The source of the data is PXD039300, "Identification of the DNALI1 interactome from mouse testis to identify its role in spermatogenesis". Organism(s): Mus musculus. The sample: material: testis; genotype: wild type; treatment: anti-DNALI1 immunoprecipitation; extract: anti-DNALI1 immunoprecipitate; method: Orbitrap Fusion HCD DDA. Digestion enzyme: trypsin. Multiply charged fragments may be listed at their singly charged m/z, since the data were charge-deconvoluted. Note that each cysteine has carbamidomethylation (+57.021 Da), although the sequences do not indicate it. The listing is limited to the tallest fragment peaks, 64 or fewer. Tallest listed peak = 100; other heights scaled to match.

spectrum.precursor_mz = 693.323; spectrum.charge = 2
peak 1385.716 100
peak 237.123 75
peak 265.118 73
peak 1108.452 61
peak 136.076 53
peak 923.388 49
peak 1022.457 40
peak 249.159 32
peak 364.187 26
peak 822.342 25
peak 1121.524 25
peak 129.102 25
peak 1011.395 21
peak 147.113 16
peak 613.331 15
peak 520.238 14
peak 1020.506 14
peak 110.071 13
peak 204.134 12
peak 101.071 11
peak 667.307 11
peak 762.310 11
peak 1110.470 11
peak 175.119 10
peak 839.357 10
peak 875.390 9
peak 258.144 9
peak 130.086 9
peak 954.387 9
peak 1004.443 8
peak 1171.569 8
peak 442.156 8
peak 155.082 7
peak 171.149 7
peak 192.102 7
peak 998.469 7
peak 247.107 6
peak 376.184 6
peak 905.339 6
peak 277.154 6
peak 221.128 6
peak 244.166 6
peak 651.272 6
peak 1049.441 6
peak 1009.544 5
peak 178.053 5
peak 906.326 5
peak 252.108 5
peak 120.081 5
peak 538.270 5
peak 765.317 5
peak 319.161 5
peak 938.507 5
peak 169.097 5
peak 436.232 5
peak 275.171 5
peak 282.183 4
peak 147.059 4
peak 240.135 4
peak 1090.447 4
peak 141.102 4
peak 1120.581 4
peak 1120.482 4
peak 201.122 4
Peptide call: TYVVTGNMGSNDK, 0.99
Chemical formula: C57H92N16O22S
Calculated mass: 1384.6293 Da
Organism: Homo sapiens
Residues whose order the peaks leave open: T1-Y2, G9-S10, N11-D12
Explained peaks:
peak 1385.716 100 "?"
peak 237.123 75 "a2"
peak 265.118 73 "b2"
peak 1108.452 61 "?"
peak 136.076 53 "imm Y"
peak 923.388 49 "y9"
peak 1022.457 40 "y10"
peak 249.159 32 "?"
peak 364.187 26 "b3"
peak 822.342 25 "y8"
peak 1121.524 25 "y11"
peak 129.102 25 "y1-H2O"
peak 1011.395 21 "?"
peak 147.113 16 "y1"
peak 613.331 15 "?"
peak 520.238 14 "y5"
peak 1020.506 14 "?"
peak 110.071 13 "?"
peak 204.134 12 "?"
peak 101.071 11 "?"
peak 667.307 11 "?"
peak 762.310 11 "?"
peak 1110.470 11 "?"
peak 175.119 10 "?"
peak 839.357 10 "?"
peak 875.390 9 "?"
peak 258.144 9 "internal VTG"
peak 130.086 9 "y1-NH3"
peak 954.387 9 "?"
peak 1004.443 8 "y10-H2O"
peak 1171.569 8 "?"
peak 442.156 8 "?"
peak 155.082 7 "?"
peak 171.149 7 "?"
peak 192.102 7 "?"
peak 998.469 7 "?"
peak 247.107 6 "b2-H2O"
peak 376.184 6 "y3"
peak 905.339 6 "?"
peak 277.154 6 "?"
peak 221.128 6 "?"
peak 244.166 6 "?"
peak 651.272 6 "y6"
peak 1049.441 6 "?"
peak 1009.544 5 "?"
peak 178.053 5 "?"
peak 906.326 5 "?"
peak 252.108 5 "?"
peak 120.081 5 "?"
peak 538.270 5 "?"
peak 765.317 5 "y7"
peak 319.161 5 "?"
peak 938.507 5 "?"
peak 169.097 5 "?"
peak 436.232 5 "?"
peak 275.171 5 "?"
peak 282.183 4 "?"
peak 147.059 4 "?"
peak 240.135 4 "internal VTG-H2O"
peak 1090.447 4 "?"
peak 141.102 4 "?"
peak 1120.581 4 "?"
peak 1120.482 4 "?"
peak 201.122 4 "internal VT"